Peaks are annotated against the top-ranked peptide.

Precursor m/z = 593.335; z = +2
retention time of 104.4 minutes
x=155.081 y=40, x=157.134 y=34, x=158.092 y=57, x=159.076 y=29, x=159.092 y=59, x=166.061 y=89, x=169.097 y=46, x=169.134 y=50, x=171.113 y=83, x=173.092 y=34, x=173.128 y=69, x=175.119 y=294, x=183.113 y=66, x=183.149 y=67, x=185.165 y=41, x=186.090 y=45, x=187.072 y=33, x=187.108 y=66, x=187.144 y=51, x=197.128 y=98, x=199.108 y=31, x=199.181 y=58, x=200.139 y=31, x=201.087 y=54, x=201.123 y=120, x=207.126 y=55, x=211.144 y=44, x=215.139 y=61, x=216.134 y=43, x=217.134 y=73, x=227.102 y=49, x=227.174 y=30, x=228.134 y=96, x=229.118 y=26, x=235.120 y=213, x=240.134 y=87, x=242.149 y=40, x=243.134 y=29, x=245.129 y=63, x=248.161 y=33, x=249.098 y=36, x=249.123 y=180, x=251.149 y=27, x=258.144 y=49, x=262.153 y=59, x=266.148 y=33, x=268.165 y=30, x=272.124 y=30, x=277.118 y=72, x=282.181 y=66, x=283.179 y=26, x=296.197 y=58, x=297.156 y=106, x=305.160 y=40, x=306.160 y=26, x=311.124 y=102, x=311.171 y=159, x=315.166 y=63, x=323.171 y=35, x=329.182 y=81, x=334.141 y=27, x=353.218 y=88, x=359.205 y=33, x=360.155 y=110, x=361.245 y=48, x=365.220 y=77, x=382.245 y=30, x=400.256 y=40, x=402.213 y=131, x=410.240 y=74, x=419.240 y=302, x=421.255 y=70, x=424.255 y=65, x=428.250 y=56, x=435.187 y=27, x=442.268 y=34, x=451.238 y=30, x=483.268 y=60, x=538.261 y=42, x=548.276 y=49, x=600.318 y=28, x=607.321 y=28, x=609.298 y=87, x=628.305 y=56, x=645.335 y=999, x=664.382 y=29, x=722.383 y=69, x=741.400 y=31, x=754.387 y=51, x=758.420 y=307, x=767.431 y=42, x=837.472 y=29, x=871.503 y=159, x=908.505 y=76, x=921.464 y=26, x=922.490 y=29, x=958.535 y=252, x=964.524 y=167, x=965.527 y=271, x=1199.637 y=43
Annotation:
ion	m/z
y1	175.119
y3	419.240
y5	645.335
y5++	323.171
y6	758.420
y7	871.503
y8	958.535
b3	228.134
b4	315.166
b5	428.250
b8	767.431
y1-NH3	158.092
y2-NH3	305.160
y3-NH3	402.213
y5-NH3	628.305
y6-NH3	741.400
b4-H2O	297.156
b5-H2O	410.240
a3	200.139
a5	400.256
internal-AVS-H2O	240.134
internal-AVS	258.144
Call: GAVSLLPEPFR
Certainty: 99%
Modifications: none
Backbone bonds with an ion: 6 of 10
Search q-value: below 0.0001
Protein's organism: Ruegeria pomeroyi
Precursor neutral mass: 1184.655 Da

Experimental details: Species in the dataset: Alteromonas macleodii and Ruegeria pomeroyi DSS-3. Experimental condition: strain: DSS-3; material: cells; medium: glucose + acetate. Protease used: trypsin. Which instrument? Orbitrap Fusion.